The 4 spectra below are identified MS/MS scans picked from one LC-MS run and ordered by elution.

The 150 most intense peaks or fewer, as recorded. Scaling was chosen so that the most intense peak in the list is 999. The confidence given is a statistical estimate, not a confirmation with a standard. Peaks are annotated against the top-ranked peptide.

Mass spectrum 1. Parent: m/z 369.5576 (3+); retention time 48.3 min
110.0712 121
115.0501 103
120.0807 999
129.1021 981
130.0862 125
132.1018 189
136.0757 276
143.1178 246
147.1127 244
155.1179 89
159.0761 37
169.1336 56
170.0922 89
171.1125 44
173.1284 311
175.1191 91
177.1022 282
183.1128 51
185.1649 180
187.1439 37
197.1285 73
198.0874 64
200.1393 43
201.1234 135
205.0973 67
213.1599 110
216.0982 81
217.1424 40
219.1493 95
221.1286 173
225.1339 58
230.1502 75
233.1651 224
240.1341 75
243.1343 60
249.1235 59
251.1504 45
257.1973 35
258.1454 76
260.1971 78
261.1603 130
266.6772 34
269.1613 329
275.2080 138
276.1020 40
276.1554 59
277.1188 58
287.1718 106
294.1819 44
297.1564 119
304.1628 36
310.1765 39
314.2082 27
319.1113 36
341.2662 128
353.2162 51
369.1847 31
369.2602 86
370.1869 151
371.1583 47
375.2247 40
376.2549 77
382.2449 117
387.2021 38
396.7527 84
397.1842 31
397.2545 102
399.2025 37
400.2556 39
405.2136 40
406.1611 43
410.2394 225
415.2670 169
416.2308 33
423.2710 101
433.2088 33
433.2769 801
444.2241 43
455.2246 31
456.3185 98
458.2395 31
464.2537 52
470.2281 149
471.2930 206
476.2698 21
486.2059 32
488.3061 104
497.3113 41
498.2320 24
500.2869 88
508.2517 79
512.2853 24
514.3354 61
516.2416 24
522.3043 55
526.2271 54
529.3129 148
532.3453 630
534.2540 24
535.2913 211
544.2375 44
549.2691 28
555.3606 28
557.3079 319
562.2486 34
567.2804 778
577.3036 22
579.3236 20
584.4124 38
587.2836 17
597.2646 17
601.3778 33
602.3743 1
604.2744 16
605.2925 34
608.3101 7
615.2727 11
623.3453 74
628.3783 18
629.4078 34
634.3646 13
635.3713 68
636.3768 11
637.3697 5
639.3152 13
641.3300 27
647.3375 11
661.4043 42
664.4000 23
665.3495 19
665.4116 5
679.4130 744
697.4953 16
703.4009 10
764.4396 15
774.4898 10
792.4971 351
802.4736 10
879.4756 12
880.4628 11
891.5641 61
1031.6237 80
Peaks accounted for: 147.1127: y1 +K, 275.2080: y2 +K, 376.2549: y3 +T, 433.2769: y4 +G, 217.1424: y4(2+), 532.3453: y5 +V, 266.6772: y5(2+), 679.4130: y6 +F, 792.4971: y7 +L, 396.7527: y7(2+), 891.5641: y8 +V, 115.0501: b2 +GG, 216.0982: b3 +T, 129.1021: y1-H2O, 130.0862: y1-NH3, 257.1973: y2-H2O, 415.2670: y4-H2O, 514.3354: y5-H2O, 661.4043: y6-H2O, 774.4898: y7-H2O, 1031.6237: y10-H2O, 198.0874: b3-H2O, 297.1564: b4-H2O, 410.2394: b5-H2O, 557.3079: b6-H2O, 240.1341: int GTV-H2O, 258.1454: int GTV, 269.1613: int GTK-H2O, 287.1718: int GTK, 304.1628: int FVG, 314.2082: int TVL, 405.2136: int FVGT, 120.0807: F immonium
Best match: GGTVLFVGTKK, 0.99

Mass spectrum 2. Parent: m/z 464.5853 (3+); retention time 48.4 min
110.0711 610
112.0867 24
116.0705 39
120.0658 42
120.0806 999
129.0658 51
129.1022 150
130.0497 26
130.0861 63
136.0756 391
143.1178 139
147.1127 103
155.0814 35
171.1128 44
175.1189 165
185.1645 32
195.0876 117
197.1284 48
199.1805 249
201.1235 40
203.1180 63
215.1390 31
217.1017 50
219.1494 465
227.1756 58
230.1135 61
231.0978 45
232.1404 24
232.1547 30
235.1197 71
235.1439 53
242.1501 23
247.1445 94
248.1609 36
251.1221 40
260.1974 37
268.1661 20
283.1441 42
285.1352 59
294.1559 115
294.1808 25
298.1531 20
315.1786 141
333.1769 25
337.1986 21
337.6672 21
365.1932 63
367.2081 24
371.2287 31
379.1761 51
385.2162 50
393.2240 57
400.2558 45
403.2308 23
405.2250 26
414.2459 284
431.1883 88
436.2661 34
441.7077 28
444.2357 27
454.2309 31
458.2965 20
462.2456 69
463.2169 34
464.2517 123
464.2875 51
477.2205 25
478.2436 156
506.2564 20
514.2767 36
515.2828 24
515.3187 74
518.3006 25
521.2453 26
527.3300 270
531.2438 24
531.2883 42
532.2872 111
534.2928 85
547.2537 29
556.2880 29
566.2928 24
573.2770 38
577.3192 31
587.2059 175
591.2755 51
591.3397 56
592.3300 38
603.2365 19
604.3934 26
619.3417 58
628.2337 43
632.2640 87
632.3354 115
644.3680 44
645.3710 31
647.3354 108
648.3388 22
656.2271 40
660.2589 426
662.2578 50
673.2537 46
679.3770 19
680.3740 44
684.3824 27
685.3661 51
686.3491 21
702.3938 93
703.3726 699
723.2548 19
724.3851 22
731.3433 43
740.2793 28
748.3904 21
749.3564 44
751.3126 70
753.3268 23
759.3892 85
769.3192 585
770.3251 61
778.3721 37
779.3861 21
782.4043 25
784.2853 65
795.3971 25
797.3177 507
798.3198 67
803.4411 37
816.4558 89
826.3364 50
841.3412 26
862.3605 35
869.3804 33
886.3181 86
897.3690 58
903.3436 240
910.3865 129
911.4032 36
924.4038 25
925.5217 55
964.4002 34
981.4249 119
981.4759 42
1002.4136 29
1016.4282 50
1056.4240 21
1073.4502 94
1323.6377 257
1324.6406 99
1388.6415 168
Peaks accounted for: 147.1127: y1 +K, 260.1974: y2 +L, 458.2965: y4 +PT, 515.3187: y5 +G, 644.3680: y6 +E, 759.3892: y7 +D, 371.2287: b3 +KEI, 534.2928: b4 +Y, 748.3904: b6 +VD, 129.1022: y1-H2O, 130.0861: y1-NH3, 136.0756: Y immonium, 645.3710: y6 13C
Best match: KEIYVDEGPTLK, 0.85 / something unlisted, 0.15

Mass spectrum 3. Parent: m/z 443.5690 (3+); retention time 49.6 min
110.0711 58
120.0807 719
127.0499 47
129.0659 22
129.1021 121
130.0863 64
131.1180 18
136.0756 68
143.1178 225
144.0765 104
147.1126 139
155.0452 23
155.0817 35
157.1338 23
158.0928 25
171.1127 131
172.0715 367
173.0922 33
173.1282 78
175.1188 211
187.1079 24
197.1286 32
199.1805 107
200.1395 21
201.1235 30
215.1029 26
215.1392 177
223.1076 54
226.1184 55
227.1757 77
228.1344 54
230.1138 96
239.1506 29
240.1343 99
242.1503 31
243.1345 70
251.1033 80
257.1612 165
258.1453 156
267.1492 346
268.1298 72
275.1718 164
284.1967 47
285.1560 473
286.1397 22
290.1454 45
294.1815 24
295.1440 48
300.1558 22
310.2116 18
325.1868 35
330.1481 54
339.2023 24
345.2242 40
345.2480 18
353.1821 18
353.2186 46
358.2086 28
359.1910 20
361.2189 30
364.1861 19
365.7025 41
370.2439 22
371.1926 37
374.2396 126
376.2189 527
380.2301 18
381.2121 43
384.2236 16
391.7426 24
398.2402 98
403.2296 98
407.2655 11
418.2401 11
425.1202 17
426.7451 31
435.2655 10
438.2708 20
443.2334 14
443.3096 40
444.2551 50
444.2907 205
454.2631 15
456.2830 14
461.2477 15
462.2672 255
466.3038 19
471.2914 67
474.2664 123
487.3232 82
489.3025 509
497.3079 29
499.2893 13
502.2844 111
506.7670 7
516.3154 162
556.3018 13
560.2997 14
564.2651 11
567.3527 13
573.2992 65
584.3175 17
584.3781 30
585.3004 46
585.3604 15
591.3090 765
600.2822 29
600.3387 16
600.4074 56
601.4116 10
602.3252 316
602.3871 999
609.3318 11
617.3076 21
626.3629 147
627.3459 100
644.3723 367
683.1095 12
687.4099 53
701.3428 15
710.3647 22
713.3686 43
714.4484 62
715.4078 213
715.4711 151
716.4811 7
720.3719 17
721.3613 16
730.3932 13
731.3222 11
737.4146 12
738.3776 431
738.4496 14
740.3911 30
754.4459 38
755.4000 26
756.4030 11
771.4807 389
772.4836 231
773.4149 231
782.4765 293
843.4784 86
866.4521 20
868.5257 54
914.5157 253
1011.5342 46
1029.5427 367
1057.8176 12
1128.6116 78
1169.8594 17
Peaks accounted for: 175.1188: y1 +R, 502.2844: y4 +NGR, 617.3076: y5 +D, 730.3932: y6 +I, 365.7025: y6(2+), 843.4784: y7 +L, 914.5157: y8 +A, 1029.5427: y9 +D, 1128.6116: y10 +V, 300.1558: b3 +EAV, 158.0928: y1-NH3, 243.1345: y4-NH3(2+), 600.2822: y5-NH3, 713.3686: y6-NH3, 1011.5342: y9-H2O, 506.7670: y9-NH3(2+), 556.3018: y10-NH3(2+), 173.0922: a2
Best match: EAVDALIDNGRR, 0.90

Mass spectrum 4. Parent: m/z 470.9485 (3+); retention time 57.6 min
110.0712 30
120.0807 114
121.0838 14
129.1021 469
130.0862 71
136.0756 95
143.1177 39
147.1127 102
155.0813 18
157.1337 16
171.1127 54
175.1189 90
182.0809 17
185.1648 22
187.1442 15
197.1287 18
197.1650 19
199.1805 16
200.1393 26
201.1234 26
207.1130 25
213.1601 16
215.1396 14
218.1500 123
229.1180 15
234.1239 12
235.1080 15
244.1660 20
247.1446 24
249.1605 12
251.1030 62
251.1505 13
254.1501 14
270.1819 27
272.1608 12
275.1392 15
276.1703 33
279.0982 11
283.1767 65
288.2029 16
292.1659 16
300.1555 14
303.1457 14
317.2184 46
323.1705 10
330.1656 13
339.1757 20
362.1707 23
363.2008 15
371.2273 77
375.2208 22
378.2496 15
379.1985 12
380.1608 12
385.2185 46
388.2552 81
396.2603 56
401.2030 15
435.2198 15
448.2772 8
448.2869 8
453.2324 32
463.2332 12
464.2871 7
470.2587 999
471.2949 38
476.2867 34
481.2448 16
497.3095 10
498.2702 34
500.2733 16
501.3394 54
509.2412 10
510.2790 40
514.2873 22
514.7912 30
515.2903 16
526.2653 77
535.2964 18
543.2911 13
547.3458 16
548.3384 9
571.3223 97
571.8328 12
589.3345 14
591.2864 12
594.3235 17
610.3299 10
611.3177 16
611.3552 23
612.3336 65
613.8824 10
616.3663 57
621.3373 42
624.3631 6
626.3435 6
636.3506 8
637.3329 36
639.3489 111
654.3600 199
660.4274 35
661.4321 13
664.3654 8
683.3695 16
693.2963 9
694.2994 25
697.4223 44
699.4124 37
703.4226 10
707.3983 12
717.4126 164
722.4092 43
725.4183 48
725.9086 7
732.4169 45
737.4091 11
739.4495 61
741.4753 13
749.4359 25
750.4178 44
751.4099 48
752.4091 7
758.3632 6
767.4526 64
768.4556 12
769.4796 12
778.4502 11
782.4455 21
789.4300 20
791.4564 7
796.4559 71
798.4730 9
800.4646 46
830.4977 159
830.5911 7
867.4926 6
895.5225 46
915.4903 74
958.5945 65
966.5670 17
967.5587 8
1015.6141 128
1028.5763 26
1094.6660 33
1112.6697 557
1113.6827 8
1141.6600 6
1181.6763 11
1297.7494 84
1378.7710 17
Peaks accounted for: 175.1189: y1 +R, 288.2029: y2 +I, 571.3223: y5 +GPE, 699.4124: y6 +K, 800.4646: y7 +T, 915.4903: y8 +D, 1028.5763: y9 +L, 514.7912: y9(2+), 1141.6600: y10 +L, 1297.7494: y12 +GV, 171.1127: b2 +LG, 270.1819: b3 +V, 782.4455: y7-H2O, 143.1177: a2, 515.2903: y9(2+) 13C
Best match: LGVLLDTKGPEIR, 0.90

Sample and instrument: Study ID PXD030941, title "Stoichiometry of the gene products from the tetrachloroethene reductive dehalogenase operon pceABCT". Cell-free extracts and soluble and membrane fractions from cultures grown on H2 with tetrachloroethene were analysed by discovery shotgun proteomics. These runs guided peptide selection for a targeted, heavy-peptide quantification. Proteolysis was carried out with trypsin. Mass spectrometer used: Orbitrap Exploris 480.